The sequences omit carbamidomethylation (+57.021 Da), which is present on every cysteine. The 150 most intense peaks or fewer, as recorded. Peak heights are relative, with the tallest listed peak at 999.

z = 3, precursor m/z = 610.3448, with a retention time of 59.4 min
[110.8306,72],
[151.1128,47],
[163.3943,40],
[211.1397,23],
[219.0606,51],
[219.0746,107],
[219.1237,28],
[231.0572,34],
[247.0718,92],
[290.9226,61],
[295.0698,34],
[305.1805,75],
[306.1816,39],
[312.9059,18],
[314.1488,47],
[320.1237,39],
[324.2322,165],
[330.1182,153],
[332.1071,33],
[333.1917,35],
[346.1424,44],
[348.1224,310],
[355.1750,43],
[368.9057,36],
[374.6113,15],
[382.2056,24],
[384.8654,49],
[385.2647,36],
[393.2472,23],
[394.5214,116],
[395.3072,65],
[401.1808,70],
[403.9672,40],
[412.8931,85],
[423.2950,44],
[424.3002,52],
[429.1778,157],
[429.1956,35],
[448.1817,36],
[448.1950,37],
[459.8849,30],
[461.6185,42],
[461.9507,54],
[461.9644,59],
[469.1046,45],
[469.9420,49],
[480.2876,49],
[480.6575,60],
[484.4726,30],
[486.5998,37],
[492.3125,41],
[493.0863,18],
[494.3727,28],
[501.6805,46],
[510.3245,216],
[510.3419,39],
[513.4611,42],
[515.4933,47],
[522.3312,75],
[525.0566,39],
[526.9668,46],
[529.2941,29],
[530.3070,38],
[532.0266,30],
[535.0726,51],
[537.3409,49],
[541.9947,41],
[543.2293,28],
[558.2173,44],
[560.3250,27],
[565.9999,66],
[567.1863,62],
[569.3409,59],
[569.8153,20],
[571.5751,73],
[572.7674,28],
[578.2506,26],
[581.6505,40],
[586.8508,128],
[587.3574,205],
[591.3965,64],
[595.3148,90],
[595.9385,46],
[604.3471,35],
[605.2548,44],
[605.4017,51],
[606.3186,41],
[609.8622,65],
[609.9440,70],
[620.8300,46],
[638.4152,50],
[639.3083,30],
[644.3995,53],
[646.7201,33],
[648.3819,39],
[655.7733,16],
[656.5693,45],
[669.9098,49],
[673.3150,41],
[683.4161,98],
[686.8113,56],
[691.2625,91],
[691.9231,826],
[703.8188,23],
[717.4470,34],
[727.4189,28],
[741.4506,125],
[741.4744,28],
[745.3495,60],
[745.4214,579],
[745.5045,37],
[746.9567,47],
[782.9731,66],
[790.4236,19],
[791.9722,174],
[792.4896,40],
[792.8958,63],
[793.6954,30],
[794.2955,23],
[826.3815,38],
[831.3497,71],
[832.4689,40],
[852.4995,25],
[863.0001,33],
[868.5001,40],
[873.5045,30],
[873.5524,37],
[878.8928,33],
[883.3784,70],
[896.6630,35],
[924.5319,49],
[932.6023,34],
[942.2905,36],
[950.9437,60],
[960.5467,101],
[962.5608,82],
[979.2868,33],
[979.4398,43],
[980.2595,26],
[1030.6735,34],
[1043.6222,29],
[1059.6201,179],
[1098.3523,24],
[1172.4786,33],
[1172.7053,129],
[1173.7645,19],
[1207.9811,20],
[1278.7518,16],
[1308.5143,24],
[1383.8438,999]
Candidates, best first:
#1 DMTVPILVSKPPVFTGK, high, 99%
Modified residues: none; Calculated mass: 1828.0168 Da; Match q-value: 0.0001; From protein: Lipoamide acyltransferase component of branched-chain alpha-keto acid dehydrogenase complex, mitochondrial (DBT, P11182); Order taken from the database: D1-M2, P5-I6, P12-F14, T15-K17
Ion assignments: 219.0746 is a2 | 247.0718 is b2 | 305.1805 is y3 | 320.1237 is a3 | 330.1182 is b3-H2O | 348.1224 is b3 | 423.2950 is int(VPIL) | 429.1778 is b4-H2O | 510.3245 is int(PILVS) | 530.3070 is y10++ | 586.8508 is y11++ | 604.3471 is parent-H2O+++ | 639.3083 is b6-H2O | 648.3819 is y6 | 683.4161 is y13-NH3++ | 691.9231 is y13++ | 727.4189 is y7-H2O | 741.4506 is y14++ | 745.4214 is y7 | 782.9731 is y15-H2O++ | 791.9722 is y15++ | 873.5045 is y8 | 960.5467 is y9 | 1059.6201 is y10 | 1172.7053 is y11

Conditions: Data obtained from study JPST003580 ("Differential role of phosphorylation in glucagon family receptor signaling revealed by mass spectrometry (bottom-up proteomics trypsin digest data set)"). The biological source of the sample is Homo sapiens. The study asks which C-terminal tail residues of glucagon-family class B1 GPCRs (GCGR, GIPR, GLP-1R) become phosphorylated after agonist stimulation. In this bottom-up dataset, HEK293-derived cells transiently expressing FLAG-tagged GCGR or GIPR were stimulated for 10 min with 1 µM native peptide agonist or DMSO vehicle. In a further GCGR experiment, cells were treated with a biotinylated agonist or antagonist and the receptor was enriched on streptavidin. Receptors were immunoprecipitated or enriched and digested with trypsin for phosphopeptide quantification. Proteins were proteolysed with trypsin.